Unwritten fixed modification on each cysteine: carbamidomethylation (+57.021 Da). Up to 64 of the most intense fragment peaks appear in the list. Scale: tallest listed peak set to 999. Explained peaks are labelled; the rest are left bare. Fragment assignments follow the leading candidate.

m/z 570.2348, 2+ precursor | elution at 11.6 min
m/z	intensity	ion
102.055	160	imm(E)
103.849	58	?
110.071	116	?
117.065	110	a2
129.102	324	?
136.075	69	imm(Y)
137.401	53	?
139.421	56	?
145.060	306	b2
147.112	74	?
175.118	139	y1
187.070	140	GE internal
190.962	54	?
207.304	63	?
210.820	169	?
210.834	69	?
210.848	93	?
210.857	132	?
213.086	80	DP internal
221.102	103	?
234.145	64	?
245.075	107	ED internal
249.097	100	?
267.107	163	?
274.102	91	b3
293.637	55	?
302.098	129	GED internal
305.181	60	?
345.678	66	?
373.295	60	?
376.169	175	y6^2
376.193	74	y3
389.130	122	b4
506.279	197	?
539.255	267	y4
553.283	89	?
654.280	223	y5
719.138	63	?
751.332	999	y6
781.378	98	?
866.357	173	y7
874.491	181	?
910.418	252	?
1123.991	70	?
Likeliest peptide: SGEDPDYSNR, probability 0.99
PTMs: none
Monoisotopic mass: 1138.4527 Da
Mass error: +2.1 ppm
Explained intensity: 54%
Bond coverage: 7 of 9
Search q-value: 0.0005
Precursor neutral mass: 1138.455 Da
Residues whose order the peaks leave open: S1-G2, S8-N9

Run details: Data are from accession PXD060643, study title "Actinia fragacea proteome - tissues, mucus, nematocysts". This one is from Actinia fragacea. Sample details: extract: SDT buffer protein extract, trypsin digest. Cleavage enzyme: trypsin. Spectrometer: Q Exactive HF.